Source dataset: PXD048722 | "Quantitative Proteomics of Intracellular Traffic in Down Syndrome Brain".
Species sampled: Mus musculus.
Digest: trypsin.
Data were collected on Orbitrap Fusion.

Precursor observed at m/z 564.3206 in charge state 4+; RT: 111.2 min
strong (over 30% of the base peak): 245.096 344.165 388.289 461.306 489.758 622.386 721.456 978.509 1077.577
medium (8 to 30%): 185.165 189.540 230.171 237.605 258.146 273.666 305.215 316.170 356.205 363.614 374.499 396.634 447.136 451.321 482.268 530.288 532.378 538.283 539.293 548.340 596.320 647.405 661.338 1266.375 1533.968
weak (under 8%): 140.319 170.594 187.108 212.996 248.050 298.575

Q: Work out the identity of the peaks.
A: 245.096 internal-PM[Oxidation], 622.386 y3, 1077.577 b7, 978.509 b6, 489.758 b6²⁺, 344.165 internal-VPM[Oxidation], 721.456 y4, 451.321 y1, 539.293 b7²⁺, 548.340 y2-NH3, 305.215 tag ion, 530.288 b7-H2O²⁺, 647.405 b3, 661.338 b9²⁺, 532.378 b2, 447.136 internal-DSED

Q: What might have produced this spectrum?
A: VK[TMTpro]DSEDVPM[Oxidation]VLVGNK[TMTpro] [confident]

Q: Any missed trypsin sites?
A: 1, on the C-terminal side of K2.

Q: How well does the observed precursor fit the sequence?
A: The theoretical m/z is 564.3207, which gives an error of -0.1 ppm.

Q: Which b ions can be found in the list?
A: b2, b3, b6, b7 and b9.

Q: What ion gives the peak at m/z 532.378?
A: The peak at m/z 532.378 belongs to b2, i.e. the first 2 residues (VK), charge 1+.